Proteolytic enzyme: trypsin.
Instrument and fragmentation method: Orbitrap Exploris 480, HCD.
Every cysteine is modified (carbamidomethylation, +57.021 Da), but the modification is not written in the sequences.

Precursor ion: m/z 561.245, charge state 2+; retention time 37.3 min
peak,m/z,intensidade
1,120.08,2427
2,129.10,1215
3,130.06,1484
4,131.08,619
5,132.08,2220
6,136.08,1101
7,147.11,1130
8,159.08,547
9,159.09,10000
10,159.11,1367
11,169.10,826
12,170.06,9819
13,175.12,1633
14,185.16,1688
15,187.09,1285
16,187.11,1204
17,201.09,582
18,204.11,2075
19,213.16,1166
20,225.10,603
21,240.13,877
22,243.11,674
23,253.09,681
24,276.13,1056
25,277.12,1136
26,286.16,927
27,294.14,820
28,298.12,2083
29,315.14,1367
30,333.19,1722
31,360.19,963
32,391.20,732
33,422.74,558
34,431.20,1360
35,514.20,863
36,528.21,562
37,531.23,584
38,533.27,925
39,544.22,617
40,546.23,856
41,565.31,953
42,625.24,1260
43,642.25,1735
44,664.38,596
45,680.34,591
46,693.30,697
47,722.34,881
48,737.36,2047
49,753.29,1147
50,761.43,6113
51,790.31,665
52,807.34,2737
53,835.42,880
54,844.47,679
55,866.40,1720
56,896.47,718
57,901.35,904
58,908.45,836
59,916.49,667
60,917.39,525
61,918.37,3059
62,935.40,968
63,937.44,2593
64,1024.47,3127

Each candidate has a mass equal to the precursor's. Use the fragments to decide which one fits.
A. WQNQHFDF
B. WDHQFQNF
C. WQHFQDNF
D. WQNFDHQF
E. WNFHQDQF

D, which is WQNFDHQF.

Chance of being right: 99%
Assigned peaks:
294.14	y2
431.20	y3
546.23	y4
693.30	y5
807.34	y6
935.40	y7
315.14	b2
276.13	y2-H2O
277.12	y2-NH3
528.21	y4-H2O
790.31	y6-NH3
917.39	y7-H2O
918.37	y7-NH3
298.12	b2-NH3
514.20	int(NFDH)
120.08	Imm-F
159.09	Imm-W